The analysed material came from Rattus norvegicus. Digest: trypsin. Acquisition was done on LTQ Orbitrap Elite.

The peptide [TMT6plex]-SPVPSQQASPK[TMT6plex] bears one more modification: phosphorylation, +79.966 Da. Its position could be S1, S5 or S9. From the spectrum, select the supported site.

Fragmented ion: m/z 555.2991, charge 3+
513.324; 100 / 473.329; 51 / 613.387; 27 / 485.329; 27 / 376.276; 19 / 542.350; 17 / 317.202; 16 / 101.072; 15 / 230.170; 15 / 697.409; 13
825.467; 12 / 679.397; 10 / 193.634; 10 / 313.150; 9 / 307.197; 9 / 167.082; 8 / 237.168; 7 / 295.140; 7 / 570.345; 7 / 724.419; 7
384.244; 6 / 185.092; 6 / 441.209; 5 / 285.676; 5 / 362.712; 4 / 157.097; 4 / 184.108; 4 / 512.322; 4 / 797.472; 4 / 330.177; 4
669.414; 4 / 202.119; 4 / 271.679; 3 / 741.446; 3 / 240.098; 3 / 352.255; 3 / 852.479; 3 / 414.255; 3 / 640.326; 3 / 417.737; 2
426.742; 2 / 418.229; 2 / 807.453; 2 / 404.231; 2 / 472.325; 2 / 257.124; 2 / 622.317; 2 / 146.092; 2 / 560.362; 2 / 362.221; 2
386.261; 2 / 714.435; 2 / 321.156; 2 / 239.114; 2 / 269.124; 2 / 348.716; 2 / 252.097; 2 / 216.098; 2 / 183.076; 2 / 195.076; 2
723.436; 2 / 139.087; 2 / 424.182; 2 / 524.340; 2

Take y3 at 640.326, b5 at 697.409 and b6 at 825.467: this evidence fits S9 and not S5. Agreement with b1 at 317.202, b3 at 513.324 and b5 at 697.409 is found for S9 but not for S1. S9 carries the modification: [TMT6plex]-SPVPSQQAS[Phospho]PK[TMT6plex].

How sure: near certain
Marked peaks:
101.072 → Imm-Q
157.097 → internal PS-CO
167.082 → internal PS-H2O
185.092 → internal PS
216.098 → internal SQ
230.170 → tag ion
237.168 → y2²⁺
257.124 → internal QQ
271.679 → y3-H3PO4²⁺
295.140 → internal PSQ-H2O
307.197 → y4-H3PO4²⁺
313.150 → internal PSQ
317.202 → b1
376.276 → y1
386.261 → a2
414.255 → b2
441.209 → internal PSQQ
473.329 → y2
485.329 → a3
513.324 → b3
542.350 → y3-H3PO4
613.387 → y4-H3PO4
622.317 → y3-H2O
640.326 → y3
669.414 → a5
679.397 → b5-H2O
697.409 → b5
741.446 → y5-H3PO4
797.472 → a6
807.453 → b6-H2O
825.467 → b6